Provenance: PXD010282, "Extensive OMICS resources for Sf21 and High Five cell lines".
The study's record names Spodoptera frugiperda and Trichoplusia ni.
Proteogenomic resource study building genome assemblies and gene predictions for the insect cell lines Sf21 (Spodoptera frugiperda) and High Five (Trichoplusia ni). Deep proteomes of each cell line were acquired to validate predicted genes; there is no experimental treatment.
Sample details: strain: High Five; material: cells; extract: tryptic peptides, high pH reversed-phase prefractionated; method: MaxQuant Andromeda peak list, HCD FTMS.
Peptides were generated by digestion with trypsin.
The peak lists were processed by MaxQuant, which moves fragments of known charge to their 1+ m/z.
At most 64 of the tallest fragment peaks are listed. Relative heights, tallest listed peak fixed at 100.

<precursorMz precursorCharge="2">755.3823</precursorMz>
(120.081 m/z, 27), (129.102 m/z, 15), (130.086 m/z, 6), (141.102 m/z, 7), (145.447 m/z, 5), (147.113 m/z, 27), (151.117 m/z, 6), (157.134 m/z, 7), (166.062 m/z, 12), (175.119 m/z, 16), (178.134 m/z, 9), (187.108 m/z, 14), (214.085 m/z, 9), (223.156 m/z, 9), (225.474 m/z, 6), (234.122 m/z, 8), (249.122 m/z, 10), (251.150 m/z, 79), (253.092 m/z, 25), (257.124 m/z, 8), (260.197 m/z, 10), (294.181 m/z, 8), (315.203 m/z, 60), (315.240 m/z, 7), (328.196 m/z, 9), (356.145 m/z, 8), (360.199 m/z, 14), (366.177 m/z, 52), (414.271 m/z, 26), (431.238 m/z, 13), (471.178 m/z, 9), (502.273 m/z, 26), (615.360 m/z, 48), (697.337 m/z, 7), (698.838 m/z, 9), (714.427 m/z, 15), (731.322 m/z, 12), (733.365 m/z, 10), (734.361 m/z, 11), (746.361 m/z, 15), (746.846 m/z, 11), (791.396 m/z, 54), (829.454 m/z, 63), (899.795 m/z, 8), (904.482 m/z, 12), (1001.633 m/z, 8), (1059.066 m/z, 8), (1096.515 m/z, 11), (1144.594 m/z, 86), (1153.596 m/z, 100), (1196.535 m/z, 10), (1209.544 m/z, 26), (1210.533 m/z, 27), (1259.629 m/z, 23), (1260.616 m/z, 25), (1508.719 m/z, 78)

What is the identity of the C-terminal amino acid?
Lysine, written K.

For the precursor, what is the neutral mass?
It comes to 1508.750 Da, via (m/z − 1.00728) × 2.

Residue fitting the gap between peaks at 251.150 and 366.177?
A residue mass of 115.027, that of aspartate (D), matches the observed gap of 115.027.

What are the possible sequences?
  LHDPEELFDVPAK 0.99

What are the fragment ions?
y10 1144.594; b2 251.150; y3 315.203; b3 366.177; y1 147.113; imm. F 120.081; y4 414.271; y1-H2O 129.102; internal PEELFD 731.322; a2 223.156; y12++ 698.838; internal PEE 356.145; y1-NH3 130.086